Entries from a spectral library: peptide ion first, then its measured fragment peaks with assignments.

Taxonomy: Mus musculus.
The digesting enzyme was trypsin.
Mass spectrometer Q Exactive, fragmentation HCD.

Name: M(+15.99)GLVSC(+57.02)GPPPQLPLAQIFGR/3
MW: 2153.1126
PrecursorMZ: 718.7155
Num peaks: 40
175.119 4 y1
183.150 10 int(LP-CO)
205.064 6 b2
211.144 9 int(LP)
212.140 6
226.119 10 int(PQ)
232.141 4 y2
282.181 4 int(PLA)
290.154 8 a3
309.192 3
318.149 25 b3
323.171 10 int(PPQ)
379.208 6 y3
389.223 4 a4
410.239 4 int(PLAQ)
417.217 11 b4
420.225 9 int(PPPQ)
451.267 25 y8++
458.208 11
477.250 3
492.291 8 y4
620.354 14 y5
627.310 4
637.277 3
668.891 10 y12++
675.360 12
691.388 18 y6
703.288 3 b7-H2O
721.293 11 b7
724.307 5
804.476 11 y7
818.352 7 b8
837.398 5
901.528 100 y8
915.412 5 b9
1014.611 11 y9
1140.517 11 b11
1239.722 14 y11
1253.595 5 b12
1336.776 6 y12
Estimated probability: 99%

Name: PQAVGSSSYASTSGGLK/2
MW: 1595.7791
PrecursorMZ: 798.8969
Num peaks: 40
115.087 19
129.102 16 y1-H2O
138.055 10
147.113 11 y1
175.119 9
198.124 17 a2
204.086 13
226.119 100 b2
228.098 9
260.088 13
261.156 11
297.156 95 b3
368.231 16 a4
396.225 31 b4
620.287 19
649.348 13 y7
652.304 15
723.336 9
741.355 10
744.375 12
754.771 15
757.783 9
766.977 10
775.798 10
781.386 11
790.383 19 precursor-NH3++
820.408 24
933.485 13
970.476 13 y10
1020.512 14
1057.518 21 y11
1107.551 26
1144.556 19 y12
1178.594 11
1197.498 13
1198.531 11
1201.573 80 y13
1300.643 26 y14
1301.638 27 y14 M+1
1371.674 65 y15
Estimated probability: 99%